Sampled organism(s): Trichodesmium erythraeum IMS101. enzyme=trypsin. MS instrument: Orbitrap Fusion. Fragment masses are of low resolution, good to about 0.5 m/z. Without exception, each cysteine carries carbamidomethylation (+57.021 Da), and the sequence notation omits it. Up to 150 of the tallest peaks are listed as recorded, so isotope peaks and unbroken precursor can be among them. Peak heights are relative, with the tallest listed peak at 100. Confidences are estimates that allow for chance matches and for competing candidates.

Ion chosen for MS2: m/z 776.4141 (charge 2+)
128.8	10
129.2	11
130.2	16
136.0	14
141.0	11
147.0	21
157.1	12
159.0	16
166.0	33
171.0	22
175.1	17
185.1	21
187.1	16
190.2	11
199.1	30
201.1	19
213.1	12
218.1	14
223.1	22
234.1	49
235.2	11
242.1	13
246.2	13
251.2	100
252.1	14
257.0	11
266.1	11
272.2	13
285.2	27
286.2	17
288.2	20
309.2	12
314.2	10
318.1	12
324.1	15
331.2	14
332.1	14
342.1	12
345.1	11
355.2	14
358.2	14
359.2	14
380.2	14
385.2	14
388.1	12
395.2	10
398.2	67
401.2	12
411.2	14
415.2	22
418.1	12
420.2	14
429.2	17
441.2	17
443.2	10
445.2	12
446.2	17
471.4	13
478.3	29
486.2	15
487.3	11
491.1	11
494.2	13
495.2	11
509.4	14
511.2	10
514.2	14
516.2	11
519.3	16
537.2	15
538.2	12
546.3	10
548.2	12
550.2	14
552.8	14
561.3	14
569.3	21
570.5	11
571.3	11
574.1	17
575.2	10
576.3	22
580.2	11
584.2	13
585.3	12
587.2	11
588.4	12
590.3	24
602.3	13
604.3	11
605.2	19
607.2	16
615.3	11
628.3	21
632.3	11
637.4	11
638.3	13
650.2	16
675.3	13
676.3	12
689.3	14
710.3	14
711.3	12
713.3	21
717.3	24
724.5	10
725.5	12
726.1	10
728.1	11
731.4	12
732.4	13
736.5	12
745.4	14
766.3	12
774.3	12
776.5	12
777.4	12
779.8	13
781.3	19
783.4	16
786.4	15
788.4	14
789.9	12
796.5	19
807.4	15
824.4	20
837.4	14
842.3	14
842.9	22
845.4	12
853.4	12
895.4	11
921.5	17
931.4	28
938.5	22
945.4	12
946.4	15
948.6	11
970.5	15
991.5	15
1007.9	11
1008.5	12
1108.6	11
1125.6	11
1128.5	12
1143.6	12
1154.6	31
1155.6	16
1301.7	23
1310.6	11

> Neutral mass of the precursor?
1550.814 Da, calculated as (m/z − 1.00728) × 2.

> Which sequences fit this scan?
LHFYAIAEEFLAK, very high, 99%

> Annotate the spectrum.
| m/z | ion |
|---|---|
| 136.0 | imm Y |
| 147.0 | y1 |
| 201.1 | y2-NH3 |
| 218.1 | y2 |
| 223.1 | a2 |
| 251.2 | b2 |
| 314.2 | y3-NH3 |
| 331.2 | y3 |
| 380.2 | b3-H2O |
| 398.2 | b3 |
| 478.3 | y4 |
| 561.3 | b4 |
| 590.3 | y5-NH3 |
| 632.3 | b5 |
| 736.5 | y6 |
| 745.4 | b6 |
| 807.4 | y7 |
| 945.4 | b8 |
| 991.5 | y9 |
| 1154.6 | y10 |
| 1155.6 | y10 M+1 |
| 1301.7 | y11 |

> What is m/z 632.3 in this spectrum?
That's b5 at m/z 632.3, in other words the first 5 residues (LHFYA), charge 1+.